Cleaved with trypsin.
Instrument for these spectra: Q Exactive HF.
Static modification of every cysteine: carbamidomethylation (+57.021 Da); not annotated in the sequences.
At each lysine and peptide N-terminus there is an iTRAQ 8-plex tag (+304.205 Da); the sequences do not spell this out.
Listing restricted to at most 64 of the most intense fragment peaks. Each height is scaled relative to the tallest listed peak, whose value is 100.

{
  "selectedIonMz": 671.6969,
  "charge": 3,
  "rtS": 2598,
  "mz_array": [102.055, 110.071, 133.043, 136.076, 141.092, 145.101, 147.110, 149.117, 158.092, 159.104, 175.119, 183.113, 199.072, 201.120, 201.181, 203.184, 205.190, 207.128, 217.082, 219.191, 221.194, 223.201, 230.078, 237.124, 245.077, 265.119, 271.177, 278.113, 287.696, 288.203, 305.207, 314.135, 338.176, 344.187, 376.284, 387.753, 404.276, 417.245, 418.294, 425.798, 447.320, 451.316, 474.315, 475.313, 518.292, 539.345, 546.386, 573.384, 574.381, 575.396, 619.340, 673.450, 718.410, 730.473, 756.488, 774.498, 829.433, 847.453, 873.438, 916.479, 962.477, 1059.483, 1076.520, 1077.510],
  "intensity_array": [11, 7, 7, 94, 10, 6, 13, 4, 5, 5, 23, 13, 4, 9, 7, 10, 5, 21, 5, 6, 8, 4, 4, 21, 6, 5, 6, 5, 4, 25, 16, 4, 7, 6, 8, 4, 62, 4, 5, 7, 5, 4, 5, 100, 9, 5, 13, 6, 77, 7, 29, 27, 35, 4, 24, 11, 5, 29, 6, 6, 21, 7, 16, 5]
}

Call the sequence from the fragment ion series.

A precursor at m/z 671.6969 with charge 3+ means a neutral mass of 2012.069 Da.

The y-ion series, read from the C-terminus, with a start of 19.018 (water plus a proton):
y1 175.119: +156.101 = R
y2 288.203: +113.084 = L/I
y3 417.245: +129.042 = E
y4 518.292: +101.047 = T
y5 619.340: +101.048 = T
y6 718.410: +99.070 = V
y7 847.453: +129.043 = E
y8 962.477: +115.024 = maybe D
y9 1076.520: +114.043 = N
Beyond the last y ion, up to the whole peptide (MH+): 936.56 = a stretch that the mass alone does not identify

b ladder (N-terminus first), start = proton (1.007):
b1 404.276: +403.269 = V with the terminal +304.21
b2 475.313: +71.037 = A
b3 574.381: +99.068 = V
b4 673.450: +99.069 = V
b5 774.498: +101.048 = T

Joining the ladders at b 774.498 and y 1076.520: 163.07 = Y

So far the sequence reads VAVVTYN<115.024>EVTTELR, with masses in place of the unread parts. L stands for leucine or isoleucine, which have the same mass.

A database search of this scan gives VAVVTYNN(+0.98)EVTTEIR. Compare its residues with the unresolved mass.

The gap of 115.024 is N(+0.98), calculated 115.027.
Peptide mass: 2012.073 Da (calculated).

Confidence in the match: high
What each peak is:
immonium E 102.055
immonium Y 136.076
y1-NH3 158.092
y1 175.119
int. N(+0.98)E-CO 217.082
int. NN(+0.98) 230.078
int. TY-CO 237.124
int. N(+0.98)E 245.077
int. TY 265.119
y2-NH3 271.177
int. YN 278.113
y2 288.203
a1 376.284
b1 404.276
y3 417.245
a2 447.320
b2 475.313
y4 518.292
a3 546.386
b3 574.381
y5 619.340
b4 673.450
y6 718.410
b5-H2O 756.488
b5 774.498
y7-H2O 829.433
y7 847.453
y8 962.477
y9-NH3 1059.483
y9 1076.520